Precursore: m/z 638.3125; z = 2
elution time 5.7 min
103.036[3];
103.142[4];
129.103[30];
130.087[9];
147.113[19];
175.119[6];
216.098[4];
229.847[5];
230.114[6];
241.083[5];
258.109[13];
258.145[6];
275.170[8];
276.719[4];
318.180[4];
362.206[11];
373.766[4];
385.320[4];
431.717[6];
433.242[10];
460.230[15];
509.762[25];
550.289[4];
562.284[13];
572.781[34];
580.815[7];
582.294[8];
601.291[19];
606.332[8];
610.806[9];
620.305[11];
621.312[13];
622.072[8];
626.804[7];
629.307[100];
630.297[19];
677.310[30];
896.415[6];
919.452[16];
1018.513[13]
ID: QEVK(gg)DEASQK (near certain, 99%)
PTMs: a diglycine remnant of ubiquitin on K4 | Formula: C51H86N16O22 | Share of listed intensity explained: 66% | Backbone bonds with an ion: 8 of 9 | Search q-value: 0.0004 | Residues the ladder does not order: Q1-E2
Assigned peaks:
* 629.307 = parent-H2O(2+)
* 129.103 = y1-H2O
* 677.310 = y6
* 509.762 = y8(2+)
* 147.113 = y1
* 919.452 = y7
* 460.230 = y7(2+)
* 258.109 = b2
* 1018.513 = y8
* 562.284 = y5
* 362.206 = y3
* 433.242 = y4
* 130.087 = y1-NH3
* 275.170 = y2
* 582.294 = b4-NH3
* 258.145 = y2-NH3
* 896.415 = b7-H2O
* 230.114 = a2
* 241.083 = b2-NH3
* 216.098 = SQ internal

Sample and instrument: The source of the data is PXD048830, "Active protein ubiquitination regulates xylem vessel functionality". Species of origin: Arabidopsis thaliana. Experimental condition: material: seedling; treatment: dexamethasone (DEX); dose: 10 uM; time: 6 h; medium: Murashige and Skoog medium; extract: ubiquitin remnant (K-ε-GG) peptide immunoprecipitation. Protein cleavage by trypsin. For these measurements the instrument was Q Exactive Plus and fragmentation was done by HCD.